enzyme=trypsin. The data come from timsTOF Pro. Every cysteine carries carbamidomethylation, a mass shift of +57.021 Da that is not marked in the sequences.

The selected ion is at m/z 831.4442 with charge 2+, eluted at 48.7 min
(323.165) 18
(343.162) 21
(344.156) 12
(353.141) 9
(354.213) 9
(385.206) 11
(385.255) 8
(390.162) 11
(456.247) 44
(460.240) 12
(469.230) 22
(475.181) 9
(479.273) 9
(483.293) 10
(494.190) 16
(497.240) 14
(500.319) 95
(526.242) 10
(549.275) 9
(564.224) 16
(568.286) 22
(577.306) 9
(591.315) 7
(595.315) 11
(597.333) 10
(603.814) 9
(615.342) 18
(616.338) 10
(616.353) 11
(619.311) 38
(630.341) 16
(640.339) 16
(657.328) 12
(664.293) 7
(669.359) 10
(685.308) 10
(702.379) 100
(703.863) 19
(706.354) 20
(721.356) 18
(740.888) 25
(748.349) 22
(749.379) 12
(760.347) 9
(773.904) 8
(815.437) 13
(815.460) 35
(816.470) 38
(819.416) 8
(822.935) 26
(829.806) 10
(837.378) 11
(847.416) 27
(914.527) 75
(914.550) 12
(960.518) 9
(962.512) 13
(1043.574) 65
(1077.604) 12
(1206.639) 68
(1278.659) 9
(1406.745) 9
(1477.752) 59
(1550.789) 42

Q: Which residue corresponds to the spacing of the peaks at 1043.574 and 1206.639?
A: The gap is 163.065, which matches tyrosine (Y), residue mass 163.063.

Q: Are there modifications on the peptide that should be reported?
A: None to report.

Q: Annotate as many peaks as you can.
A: y4 (500.319), y5 +D (615.342), y6 +S (702.379), y7 +L (815.460), y8 +V (914.527), y9 +E (1043.574), y10 +Y (1206.639), y10++ (603.814), y12++ +EA (703.863), y13 +A (1477.752), b4 (385.206), b5 +A (456.247), b6 +Y (619.311), b7 +E (748.349), b8 +V (847.416), b9 +L (960.518), y3-H2O (385.255), y4-NH3 (483.293), y5-H2O (597.333), y10-NH3++ (595.315), y11-H2O++ (630.341), b14-H2O++ (749.379), a6 (591.315), p-NH3++ (822.935), internal AAEA (343.162), internal PQK (354.213)

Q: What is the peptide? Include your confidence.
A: LAAEAYEVLSDPQKK, near certain

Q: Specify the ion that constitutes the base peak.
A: For m/z 702.379, the assignment is y6: the last 6 residues (SDPQKK), charge 1+.